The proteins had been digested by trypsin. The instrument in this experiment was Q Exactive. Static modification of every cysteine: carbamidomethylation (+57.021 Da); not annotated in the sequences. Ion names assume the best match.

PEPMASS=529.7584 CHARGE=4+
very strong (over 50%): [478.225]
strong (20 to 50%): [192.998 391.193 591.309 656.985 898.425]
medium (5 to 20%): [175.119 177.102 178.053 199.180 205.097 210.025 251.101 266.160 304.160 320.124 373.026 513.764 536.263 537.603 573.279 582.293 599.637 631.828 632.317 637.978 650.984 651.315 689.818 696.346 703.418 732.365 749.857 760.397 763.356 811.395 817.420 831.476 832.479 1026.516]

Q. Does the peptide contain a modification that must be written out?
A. Nope.

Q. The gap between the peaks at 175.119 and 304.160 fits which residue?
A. The residue mass of glutamate (E) is 129.043, which matches the gap of 129.041.

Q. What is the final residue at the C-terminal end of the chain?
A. Arginine (R).

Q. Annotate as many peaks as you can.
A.
175.119,y(1)
304.160,y(2)
391.193,y(3)
478.225,y(4)
591.309,y(5)
811.395,y(7)
898.425,y(8)
1026.516,y(9)
513.764,y(9)++
582.293,y(10)++
631.828,y(11)++
696.346,y(12)++
760.397,y(13)++
817.420,y(14)++
599.637,y(15)+++
637.978,y(16)+++
656.985,y(17)+++
205.097,b(2)
320.124,b(3)
763.356,b(13)++
177.102,a(2)
266.160,HK internal

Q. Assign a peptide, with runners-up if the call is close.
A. FGDYNKEVHKSGYLSSER (99%)

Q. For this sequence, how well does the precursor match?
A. Since the calculated m/z is 529.7578, the error works out to +1.1 ppm.

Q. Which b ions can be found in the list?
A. b2, b3 and b13.

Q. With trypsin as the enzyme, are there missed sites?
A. Yes: after K6 and K10 (2 in all).

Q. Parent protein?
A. Ezrin (EZR, P15311, Homo sapiens), residues 134 to 151.